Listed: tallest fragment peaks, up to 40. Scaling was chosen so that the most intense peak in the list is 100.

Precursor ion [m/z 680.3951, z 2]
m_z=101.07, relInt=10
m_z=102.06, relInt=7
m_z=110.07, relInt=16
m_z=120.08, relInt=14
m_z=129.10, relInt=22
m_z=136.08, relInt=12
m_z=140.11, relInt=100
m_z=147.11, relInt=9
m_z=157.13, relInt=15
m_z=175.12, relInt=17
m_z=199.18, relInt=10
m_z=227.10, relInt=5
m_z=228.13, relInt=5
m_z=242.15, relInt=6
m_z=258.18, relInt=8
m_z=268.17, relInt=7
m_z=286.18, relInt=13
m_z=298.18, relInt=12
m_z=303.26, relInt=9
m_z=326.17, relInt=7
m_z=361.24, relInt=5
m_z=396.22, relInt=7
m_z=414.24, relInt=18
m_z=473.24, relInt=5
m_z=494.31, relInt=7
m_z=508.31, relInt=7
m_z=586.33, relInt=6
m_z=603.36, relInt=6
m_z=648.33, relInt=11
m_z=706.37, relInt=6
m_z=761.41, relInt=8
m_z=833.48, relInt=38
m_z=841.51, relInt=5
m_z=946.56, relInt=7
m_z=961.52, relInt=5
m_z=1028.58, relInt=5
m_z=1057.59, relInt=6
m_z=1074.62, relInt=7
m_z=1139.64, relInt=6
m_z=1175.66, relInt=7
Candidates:
  K(prop)TQIPEVFLTK (90%)
Modifications: propionylation on K1
Molecular formula: C64H106N14O18
Theoretical neutral mass: 1358.7810 Da
Share of listed intensity explained: 47%
Cleavages seen: 7 of 10
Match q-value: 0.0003
From protein: Vitamin D-binding protein (GC, Q3MHN5)
Residues: 352-362
Protein's organism: Bos taurus
Stretches of unproven order: P5-V7, L9-T10
Assignments: y7 833.48; y1-H2O 129.10; b3 414.24; a1 157.13; Imm-F 120.08; b2 286.18; Imm-Q 101.07; y1 147.11; a2 258.18; Imm-E 102.06; b2-H2O 268.17; b3-H2O 396.22; y9 1074.62; y8 946.56; y4 508.31; y10 1175.66; int PEV 326.17; int PEVFL 586.33; y9-NH3 1057.59; y3 361.24; int PEVF 473.24

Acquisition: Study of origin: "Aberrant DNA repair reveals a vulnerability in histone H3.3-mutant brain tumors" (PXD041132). Species sampled: Homo sapiens. Proteins were proteolysed with trypsin. The spectra come from Q Exactive HF, and fragmentation was by HCD.